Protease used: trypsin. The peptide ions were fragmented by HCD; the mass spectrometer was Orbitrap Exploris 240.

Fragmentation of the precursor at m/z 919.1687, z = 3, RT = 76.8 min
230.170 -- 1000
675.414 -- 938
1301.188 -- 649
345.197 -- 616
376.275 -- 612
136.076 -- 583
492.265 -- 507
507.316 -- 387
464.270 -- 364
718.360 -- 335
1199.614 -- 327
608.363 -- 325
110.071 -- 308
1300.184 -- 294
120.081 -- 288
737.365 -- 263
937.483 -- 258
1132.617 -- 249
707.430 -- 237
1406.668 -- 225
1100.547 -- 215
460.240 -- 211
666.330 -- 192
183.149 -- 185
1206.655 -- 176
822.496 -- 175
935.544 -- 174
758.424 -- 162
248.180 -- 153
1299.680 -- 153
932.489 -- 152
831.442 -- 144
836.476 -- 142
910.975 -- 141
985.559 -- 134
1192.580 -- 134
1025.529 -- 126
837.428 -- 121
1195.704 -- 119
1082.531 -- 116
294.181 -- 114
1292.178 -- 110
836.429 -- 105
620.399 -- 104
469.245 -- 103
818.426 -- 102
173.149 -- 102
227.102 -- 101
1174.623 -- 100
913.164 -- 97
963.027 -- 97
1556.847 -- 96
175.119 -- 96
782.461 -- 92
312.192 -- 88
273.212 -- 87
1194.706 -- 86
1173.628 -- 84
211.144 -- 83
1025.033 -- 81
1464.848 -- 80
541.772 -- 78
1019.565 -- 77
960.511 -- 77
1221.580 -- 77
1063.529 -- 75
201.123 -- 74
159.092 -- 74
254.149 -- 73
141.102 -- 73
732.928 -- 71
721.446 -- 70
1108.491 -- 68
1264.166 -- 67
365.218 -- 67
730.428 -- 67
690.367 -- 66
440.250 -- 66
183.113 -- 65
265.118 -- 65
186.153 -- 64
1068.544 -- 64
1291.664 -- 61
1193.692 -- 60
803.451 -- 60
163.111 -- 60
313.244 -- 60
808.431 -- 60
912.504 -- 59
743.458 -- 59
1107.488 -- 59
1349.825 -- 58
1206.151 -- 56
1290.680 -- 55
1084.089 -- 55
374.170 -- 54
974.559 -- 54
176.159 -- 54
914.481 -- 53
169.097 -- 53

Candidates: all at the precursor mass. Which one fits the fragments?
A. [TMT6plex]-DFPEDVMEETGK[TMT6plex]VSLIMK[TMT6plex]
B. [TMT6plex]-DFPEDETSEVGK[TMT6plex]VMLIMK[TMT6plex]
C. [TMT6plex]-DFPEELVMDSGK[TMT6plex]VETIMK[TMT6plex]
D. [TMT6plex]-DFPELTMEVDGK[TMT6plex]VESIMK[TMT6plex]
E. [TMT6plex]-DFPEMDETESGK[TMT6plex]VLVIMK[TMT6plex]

Option D. Compare the matched b and y ions: 11 for A, 11 for B, 12 for C, 29 for D and 11 for E.

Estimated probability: 99%
Peak assignments: {"immonium F": 120.081, "int. SI-H2O": 183.113, "int. SI": 201.123, "int. PE": 227.102, "whole tag": 230.170, "b1": 345.197, "int. FPE": 374.170, "y1": 376.275, "a2": 464.270, "b2": 492.265, "y2": 507.316, "y3": 620.399, "y8++": 675.414, "a4": 690.367, "y4": 707.430, "b4": 718.360, "y9++": 732.928, "y10++": 782.461, "a5": 803.451, "b5": 831.442, "y5": 836.476, "b12++": 910.975, "y12++": 912.504, "p-H2O+++": 913.164, "b6-H2O": 914.481, "b6": 932.489, "y6": 935.544, "b13++": 960.511, "y13++": 963.027, "y14++": 1019.565, "b14++": 1025.033, "b14++ isotope": 1025.529, "b7": 1063.529, "b15++": 1068.544, "y15++": 1084.089, "y16++": 1132.617, "b8": 1192.580, "y17++": 1206.151, "y8": 1349.825, "b10": 1406.668, "y9": 1464.848}